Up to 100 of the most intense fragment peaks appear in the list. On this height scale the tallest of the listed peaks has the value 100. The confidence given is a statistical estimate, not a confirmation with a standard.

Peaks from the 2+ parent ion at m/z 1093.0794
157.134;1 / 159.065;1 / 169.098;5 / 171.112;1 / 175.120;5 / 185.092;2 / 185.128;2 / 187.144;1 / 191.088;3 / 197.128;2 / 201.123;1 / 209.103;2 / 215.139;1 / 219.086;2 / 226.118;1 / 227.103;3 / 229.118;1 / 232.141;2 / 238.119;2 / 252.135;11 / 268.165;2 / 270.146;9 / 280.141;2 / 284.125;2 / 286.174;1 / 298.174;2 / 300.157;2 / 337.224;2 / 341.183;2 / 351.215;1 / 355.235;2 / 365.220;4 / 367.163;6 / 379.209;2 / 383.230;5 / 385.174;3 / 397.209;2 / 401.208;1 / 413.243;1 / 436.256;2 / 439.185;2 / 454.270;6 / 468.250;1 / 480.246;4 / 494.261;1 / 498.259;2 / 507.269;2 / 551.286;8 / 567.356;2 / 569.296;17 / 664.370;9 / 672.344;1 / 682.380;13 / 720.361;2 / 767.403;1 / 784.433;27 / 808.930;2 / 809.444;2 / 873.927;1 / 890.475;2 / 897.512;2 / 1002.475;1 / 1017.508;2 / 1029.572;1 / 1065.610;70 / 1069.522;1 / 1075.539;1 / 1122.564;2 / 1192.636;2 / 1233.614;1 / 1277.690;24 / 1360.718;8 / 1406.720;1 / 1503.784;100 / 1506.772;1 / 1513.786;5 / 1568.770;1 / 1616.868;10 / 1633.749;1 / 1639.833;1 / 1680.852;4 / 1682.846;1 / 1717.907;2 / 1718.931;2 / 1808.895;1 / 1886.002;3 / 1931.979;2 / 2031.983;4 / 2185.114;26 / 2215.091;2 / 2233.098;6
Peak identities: 175.120 = y1, 784.433 = y8, 897.512 = y9, 1065.610 = y11, 1277.690 = y13, 1406.720 = y14, 1503.784 = y15, 1616.868 = y16, 808.930 = y16^2, 1717.907 = y17, 1886.002 = y19, 185.128 = b2, 300.157 = b3, 397.209 = b4, 468.250 = b5, 569.296 = b6, 682.380 = b7, 767.403 = y8-17, 551.286 = b6-18, 664.370 = b7-18, 890.475 = b9-18, 157.134 = a2, 169.098 = int PA, 171.112 = int GL, 187.144 = int TL-28, 197.128 = int TL-18, 201.123 = int ID-28, 215.139 = int TL, 227.103 = int PE, 229.118 = int ID, 252.135 = int PAT-18, 268.165 = int LPG, 270.146 = int PAT, 284.125 = int DPA, 383.230 = int PATL, 385.174 = int DPAT, 436.256 = int PALPG, 439.185 = int PEPD, 494.261 = int PDPAL
Candidates, best first:
1. AIDPATLPEPDPALPGGGLVER, probability 99%
Mods: none | Share of listed intensity explained: 72% | Backbone bonds with an ion: 12 of 21 | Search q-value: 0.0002 | From protein: Low molecular weight protein-tyrosine-phosphatase etp (etp, A0ABY3YY63) | Residues: 138-159 | Species: Streptomyces rimosus | Observed mass: 2184.144 Da | Order taken from the database: A1-I2, P10-D11, P12-A13, P15-E21

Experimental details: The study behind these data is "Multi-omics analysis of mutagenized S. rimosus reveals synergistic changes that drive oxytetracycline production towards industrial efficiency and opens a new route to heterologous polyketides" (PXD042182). Sample from Streptomyces rimosus subsp. rimosus. The sample: material: cells. Proteolytic enzyme: trypsin. Data were collected on Q Exactive HF. Multiply charged fragments may be listed at their singly charged m/z, since the data were charge-deconvoluted.